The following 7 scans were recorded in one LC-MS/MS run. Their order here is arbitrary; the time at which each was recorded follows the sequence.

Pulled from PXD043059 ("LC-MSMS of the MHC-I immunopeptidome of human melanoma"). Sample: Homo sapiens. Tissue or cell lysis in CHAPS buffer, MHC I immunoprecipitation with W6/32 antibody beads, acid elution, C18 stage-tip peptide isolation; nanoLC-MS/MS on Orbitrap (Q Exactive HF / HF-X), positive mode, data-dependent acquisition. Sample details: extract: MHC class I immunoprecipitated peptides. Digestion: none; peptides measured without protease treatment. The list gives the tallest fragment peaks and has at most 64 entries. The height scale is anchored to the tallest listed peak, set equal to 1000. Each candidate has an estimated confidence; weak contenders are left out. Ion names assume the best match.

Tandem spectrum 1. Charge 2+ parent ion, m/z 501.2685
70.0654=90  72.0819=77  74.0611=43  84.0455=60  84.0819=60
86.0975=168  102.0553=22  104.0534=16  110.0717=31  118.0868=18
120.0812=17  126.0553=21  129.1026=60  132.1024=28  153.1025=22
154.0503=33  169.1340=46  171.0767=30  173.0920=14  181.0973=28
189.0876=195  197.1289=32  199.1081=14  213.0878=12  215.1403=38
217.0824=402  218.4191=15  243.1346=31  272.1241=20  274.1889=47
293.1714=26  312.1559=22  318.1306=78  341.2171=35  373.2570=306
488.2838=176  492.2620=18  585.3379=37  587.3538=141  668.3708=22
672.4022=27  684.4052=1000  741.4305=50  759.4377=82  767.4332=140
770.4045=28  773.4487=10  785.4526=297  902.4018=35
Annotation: 118.0868 [y1]; 274.1889 [y2]; 373.2570 [y3]; 488.2838 [y4]; 587.3538 [y5]; 684.4052 [y6]; 785.4526 [y7]; 217.0824 [b2]; 318.1306 [b3]; 189.0876 [a2]; 492.2620 [p-H2O^2]; 169.1340 [internal-PV-CO]; 181.0973 [internal-TP-H2O]; 197.1289 [internal-PV]; 199.1081 [internal-TP]; 312.1559 [internal-PVD]; 70.0654 [immonium P]; 72.0819 [immonium V]; 74.0611 [immonium T]; 84.0455 [immonium E-H2O]; 102.0553 [immonium E]
Possible sequences:
1. SETPVDVRV	almost certain, 99%
Eluted at 52.4 min

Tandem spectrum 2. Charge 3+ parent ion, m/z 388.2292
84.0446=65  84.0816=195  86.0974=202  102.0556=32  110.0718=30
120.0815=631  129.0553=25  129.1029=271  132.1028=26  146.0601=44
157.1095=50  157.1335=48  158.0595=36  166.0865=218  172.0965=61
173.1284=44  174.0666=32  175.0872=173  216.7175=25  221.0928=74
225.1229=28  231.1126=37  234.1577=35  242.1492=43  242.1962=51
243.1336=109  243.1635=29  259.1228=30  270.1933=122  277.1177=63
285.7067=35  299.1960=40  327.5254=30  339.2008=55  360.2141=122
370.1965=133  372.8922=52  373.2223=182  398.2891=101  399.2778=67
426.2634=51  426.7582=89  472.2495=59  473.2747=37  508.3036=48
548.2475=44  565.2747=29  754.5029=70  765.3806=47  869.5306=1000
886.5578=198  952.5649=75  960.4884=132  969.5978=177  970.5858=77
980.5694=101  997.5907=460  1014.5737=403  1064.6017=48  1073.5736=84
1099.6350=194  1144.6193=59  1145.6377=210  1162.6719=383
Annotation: 166.0865 [y1]; 565.2747 [y4]; 765.3806 [y6]; 270.1933 [b2]; 398.2891 [b3]; 243.1635 [b4^2]; 754.5029 [b6]; 869.5306 [b7]; 997.5907 [b8]; 277.1177 [y2-NH3]; 548.2475 [y4-NH3]; 234.1577 [b4-H2O^2]; 426.2634 [b7-H2O^2]; 426.7582 [b7-NH3^2]; 980.5694 [b8-NH3]; 242.1962 [a2]; 969.5978 [a8]; 1162.6719 [p]; 472.2495 [internal-SLRD]; 84.0446 [immonium Q-NH3]; 84.0816 [immonium K-NH3]; 86.0974 [immonium L/I]; 120.0815 [immonium F]
Possible sequences:
1. RLKSLRDQF	almost certain, 99%
Eluted at 37.1 min

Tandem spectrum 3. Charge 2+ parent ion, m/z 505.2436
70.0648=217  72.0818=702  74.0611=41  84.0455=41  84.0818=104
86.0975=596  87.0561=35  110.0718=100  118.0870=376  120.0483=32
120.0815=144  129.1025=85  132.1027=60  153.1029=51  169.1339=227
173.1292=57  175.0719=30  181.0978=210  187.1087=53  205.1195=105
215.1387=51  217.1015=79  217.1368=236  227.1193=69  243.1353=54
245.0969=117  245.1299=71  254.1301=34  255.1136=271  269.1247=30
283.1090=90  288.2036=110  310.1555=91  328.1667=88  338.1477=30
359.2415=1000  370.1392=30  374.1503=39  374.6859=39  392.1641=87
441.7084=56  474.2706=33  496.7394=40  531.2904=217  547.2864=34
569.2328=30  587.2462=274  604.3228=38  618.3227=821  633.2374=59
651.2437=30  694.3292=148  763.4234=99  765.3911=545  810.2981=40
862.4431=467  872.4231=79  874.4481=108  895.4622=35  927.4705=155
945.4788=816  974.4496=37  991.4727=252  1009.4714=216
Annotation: 359.2415 [y3]; 474.2706 [y4]; 531.2904 [y5]; 618.3227 [y6]; 765.3911 [y7]; 862.4431 [y8]; 245.0969 [b2]; 392.1641 [b3]; 651.2437 [b6]; 374.6859 [y7-NH3^2]; 181.0978 [b2-CH4SO]; 328.1667 [b3-CH4SO]; 374.1503 [b3-H2O]; 587.2462 [b6-CH4SO]; 633.2374 [b6-H2O]; 120.0483 [a1]; 217.1015 [a2]; 245.1299 [internal-PF]; 70.0648 [immonium P]; 86.0975 [immonium L/I]; 120.0815 [immonium F]
Possible sequences:
1. M(+15.99)PFSGDIRA	almost certain, 99%
Eluted at 49.7 min

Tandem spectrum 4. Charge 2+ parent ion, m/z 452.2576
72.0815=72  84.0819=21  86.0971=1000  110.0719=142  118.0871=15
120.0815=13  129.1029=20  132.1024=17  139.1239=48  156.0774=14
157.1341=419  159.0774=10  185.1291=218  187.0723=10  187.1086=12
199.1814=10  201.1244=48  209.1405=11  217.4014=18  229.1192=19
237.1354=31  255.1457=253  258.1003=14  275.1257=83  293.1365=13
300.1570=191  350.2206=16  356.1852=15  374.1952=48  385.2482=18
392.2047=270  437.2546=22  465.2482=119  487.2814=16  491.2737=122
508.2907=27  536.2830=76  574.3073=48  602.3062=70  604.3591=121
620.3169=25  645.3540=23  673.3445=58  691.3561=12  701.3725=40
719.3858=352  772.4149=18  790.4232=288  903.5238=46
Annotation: 118.0871 [y1]; 255.1457 [y2]; 392.2047 [y3]; 491.2737 [y4]; 604.3591 [y5]; 719.3858 [y6]; 790.4232 [y7]; 185.1291 [b2]; 300.1570 [b3]; 237.1354 [y2-H2O]; 374.1952 [y3-H2O]; 701.3725 [y6-H2O]; 772.4149 [y7-H2O]; 157.1341 [a2]; 159.0774 [internal-AD-CO]; 187.0723 [internal-AD]; 201.1244 [internal-DL-CO]; 229.1192 [internal-DL]; 275.1257 [internal-HH]; 350.2206 [internal-LVH]; 465.2482 [internal-DLVH]; 487.2814 [internal-LVHH]; 72.0815 [immonium V]; 86.0971 [immonium L/I]; 110.0719 [immonium H]
Possible sequences:
1. LADLVHHV	almost certain, 99%
Eluted at 63.0 min

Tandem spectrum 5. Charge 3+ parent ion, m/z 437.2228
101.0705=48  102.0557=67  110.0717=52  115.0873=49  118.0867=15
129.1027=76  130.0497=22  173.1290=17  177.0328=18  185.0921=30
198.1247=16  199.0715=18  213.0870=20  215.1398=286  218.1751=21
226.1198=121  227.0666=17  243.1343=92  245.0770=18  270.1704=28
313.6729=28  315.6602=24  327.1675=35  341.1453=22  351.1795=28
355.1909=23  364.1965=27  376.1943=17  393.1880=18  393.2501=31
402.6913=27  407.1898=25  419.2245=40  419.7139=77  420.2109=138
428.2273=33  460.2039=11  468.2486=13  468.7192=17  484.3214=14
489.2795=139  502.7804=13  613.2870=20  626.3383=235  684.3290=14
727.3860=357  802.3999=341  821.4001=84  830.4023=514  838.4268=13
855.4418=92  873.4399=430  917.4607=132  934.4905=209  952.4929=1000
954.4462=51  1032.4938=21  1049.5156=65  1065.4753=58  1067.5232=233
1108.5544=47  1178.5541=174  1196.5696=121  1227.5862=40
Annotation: 489.2795 [y4]; 626.3383 [y5]; 313.6729 [y5^2]; 727.3860 [y6]; 364.1965 [y6^2]; 855.4418 [y7]; 428.2273 [y7^2]; 952.4929 [y8]; 1067.5232 [y9]; 1196.5696 [y10]; 243.1343 [b2]; 1178.5541 [b10]; 355.1909 [y6-H2O^2]; 838.4268 [y7-NH3]; 419.2245 [y7-H2O^2]; 419.7139 [y7-NH3^2]; 934.4905 [y8-H2O]; 1049.5156 [y9-H2O]; 215.1398 [a2]; 185.0921 [internal-DP-CO]; 198.1247 [internal-PQ-CO]; 213.0870 [internal-DP]; 226.1198 [internal-PQ]; 227.0666 [internal-ED-H2O]; 245.0770 [internal-ED]; 327.1675 [internal-PQT]; 341.1453 [internal-DPQ]; 101.0705 [immonium Q]; 102.0557 [immonium E]; 110.0717 [immonium H]
Possible sequences:
1. LEDPQTHSNRI	almost certain, 99%
Eluted at 31.3 min

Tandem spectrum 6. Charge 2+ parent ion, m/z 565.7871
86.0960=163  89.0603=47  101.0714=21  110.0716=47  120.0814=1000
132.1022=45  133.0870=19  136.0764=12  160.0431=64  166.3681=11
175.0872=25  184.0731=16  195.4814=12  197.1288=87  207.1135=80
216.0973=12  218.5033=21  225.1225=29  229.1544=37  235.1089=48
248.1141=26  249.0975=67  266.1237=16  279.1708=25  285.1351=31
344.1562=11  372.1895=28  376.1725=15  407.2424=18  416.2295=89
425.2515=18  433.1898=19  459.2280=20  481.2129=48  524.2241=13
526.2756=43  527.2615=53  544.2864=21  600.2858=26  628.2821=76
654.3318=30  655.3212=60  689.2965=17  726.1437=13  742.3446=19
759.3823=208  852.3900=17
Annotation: 132.1022 [y1]; 279.1708 [y2]; 416.2295 [y3]; 544.2864 [y4]; 759.3823 [y6]; 225.1225 [b2]; 372.1895 [b3]; 459.2280 [b4]; 852.3900 [b7]; 526.2756 [y4-H2O]; 527.2615 [y4-NH3]; 655.3212 [y5-NH3]; 742.3446 [y6-NH3]; 207.1135 [b2-H2O]; 197.1288 [a2]; 216.0973 [internal-SQ]; 235.1089 [internal-FS]; 266.1237 [internal-QH]; 285.1351 [internal-HF]; 344.1562 [internal-SQQ]; 481.2129 [internal-SQQH]; 86.0960 [immonium L/I]; 101.0714 [immonium Q]; 110.0716 [immonium H]; 120.0814 [immonium F]
Possible sequences:
1. (-17.03)-QLFSQQHFL	almost certain, 99%
Eluted at 93.6 min

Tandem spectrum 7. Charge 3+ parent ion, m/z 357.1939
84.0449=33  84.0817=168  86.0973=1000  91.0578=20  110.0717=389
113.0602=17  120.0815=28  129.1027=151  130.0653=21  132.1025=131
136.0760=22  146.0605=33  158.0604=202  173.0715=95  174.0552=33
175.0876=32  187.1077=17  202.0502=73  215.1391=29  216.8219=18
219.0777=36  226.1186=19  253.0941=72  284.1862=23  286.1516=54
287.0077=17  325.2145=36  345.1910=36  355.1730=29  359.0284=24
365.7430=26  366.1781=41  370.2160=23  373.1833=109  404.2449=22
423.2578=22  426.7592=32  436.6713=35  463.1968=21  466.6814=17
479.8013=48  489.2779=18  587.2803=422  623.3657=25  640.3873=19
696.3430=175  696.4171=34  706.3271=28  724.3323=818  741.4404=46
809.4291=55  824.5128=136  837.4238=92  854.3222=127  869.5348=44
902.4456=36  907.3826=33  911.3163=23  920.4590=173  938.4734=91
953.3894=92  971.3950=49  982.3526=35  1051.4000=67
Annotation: 132.1025 [y1]; 286.1516 [b2]; 373.1833 [b3]; 587.2803 [b5]; 724.3323 [b6]; 837.4238 [b7]; 938.4734 [b8]; 215.1391 [y2-H2O]; 355.1730 [b3-H2O]; 706.3271 [b6-H2O]; 920.4590 [b8-H2O]; 345.1910 [a3]; 696.3430 [a6]; 809.4291 [a7]; 187.1077 [internal-SV]; 253.0941 [internal-DH]; 366.1781 [internal-DHL]; 84.0449 [immonium E-H2O]; 86.0973 [immonium L/I]; 110.0717 [immonium H]
Possible sequences:
1. RESVDHLTI	almost certain, 99%
Eluted at 48.4 min